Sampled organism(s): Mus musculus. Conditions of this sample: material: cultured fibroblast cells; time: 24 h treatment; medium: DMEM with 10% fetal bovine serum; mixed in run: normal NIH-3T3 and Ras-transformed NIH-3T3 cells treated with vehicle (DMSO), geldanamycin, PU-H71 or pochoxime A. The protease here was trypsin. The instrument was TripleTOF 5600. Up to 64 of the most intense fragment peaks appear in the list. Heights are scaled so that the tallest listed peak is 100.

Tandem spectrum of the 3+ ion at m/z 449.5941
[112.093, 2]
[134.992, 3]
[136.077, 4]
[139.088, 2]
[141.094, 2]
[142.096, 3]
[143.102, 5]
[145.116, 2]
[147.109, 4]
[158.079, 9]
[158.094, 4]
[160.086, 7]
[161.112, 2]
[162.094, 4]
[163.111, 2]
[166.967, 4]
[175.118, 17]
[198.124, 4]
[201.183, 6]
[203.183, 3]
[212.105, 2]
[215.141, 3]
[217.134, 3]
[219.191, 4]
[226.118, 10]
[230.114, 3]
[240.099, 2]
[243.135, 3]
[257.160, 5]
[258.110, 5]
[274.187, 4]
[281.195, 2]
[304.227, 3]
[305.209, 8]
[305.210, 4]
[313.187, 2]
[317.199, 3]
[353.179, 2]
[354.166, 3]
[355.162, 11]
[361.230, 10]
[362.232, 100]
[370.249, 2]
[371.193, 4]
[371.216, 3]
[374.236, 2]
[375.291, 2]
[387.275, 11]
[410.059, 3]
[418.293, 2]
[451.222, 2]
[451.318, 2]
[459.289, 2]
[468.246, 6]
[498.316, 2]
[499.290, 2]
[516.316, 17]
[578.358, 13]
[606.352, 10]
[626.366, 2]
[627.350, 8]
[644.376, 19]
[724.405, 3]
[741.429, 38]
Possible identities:
1. [+304.2054]-GPFPQELVR (confidence 99%)
Mods: an iTRAQ 8-plex tag on the N-terminus | Monoisotopic mass: 1345.7661 Da | Mass error: -4.2 ppm | Bonds covered: 8 of 8 | Species: Mus musculus | Order not fixed by the main ion series: none
Labelled peaks:
y(1)-NH3 158.094
y(1) 175.118
int. PQ-CO 198.124
int. EL-CO 215.141
int. PQ 226.118
int. QE-CO 230.114
int. QE-H2O 240.099
int. EL 243.135
y(2)-NH3 257.160
int. QE 258.110
y(2) 274.187
intact tag 305.210
int. QEL-H2O 353.179
int. PQE 355.162
b(1) 362.232
y(3)-NH3 370.249
int. QEL 371.193
y(6)++ 371.216
y(3) 387.275
b(2) 459.289
int. PQEL 468.246
y(4)-NH3 499.290
y(4) 516.316
a(3) 578.358
b(3) 606.352
y(5)-H2O 626.366
y(5)-NH3 627.350
y(5) 644.376
y(6)-NH3 724.405
y(6) 741.429